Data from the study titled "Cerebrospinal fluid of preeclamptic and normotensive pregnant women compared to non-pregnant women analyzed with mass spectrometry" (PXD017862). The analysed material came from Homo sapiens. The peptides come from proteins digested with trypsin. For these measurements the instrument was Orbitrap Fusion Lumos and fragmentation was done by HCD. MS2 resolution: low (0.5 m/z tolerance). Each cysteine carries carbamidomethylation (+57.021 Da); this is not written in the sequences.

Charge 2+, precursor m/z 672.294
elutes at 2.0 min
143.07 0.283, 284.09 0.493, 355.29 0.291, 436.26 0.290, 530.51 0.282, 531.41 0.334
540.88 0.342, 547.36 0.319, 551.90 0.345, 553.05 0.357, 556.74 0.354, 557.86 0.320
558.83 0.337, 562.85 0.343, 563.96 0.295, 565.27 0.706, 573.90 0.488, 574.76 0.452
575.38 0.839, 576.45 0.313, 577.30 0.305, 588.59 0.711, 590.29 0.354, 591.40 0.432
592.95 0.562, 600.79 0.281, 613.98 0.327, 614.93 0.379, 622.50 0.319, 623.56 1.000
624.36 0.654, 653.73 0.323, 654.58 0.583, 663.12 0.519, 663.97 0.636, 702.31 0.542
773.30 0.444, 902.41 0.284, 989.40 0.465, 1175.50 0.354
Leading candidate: PADASEAHESSSR
Confidence in the match: near certain, 99%
Formula: C52H82N18O24
Theoretical neutral mass: 1342.5749 Da
Explained intensity: 27%
Bond coverage: 8 of 12
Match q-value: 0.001
Source protein: Secretogranin-1 (CHGB, P05060)
Protein's organism: Homo sapiens
Precursor neutral mass: 1342.573 Da
Residues the ladder does not order: P1-A2, S10-R13
Peak identities:
ion	m/z
y4	436.26
y5	565.27
y6	702.31
y7	773.30
y8	902.41
y9	989.40
y10++	530.51
y11	1175.50
b3	284.09
b4	355.29
p-H2O++	663.12